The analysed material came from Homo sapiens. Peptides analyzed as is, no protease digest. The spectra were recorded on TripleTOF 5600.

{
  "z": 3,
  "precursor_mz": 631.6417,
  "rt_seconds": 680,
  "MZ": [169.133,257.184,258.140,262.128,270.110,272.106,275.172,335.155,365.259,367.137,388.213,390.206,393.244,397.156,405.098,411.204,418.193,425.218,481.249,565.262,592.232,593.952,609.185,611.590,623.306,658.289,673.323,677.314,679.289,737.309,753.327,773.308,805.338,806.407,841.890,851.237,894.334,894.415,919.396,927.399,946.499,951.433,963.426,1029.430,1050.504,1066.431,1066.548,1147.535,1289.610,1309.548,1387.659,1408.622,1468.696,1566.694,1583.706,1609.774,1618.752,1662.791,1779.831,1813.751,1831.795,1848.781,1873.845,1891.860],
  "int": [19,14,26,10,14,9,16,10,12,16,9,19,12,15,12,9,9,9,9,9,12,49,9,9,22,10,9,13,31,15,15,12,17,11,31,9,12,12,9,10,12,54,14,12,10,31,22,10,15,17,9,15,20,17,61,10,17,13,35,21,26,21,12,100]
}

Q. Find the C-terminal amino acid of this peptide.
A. K = lysine.

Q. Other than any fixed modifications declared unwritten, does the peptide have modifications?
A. No reportable modification.

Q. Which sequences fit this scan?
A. LPVDSTTLDGSKSSDDQK
Conf.: confident, 99%

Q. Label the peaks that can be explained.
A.
275.17  y2
390.21  y3
679.29  y6
894.42  y8
951.43  y9
1468.70  y14
1583.71  y15
841.89  y16^2
1779.83  y17
593.95  y17^3
1618.75  b16
258.14  y2-17
1566.69  y15-17
418.19  internal KSSD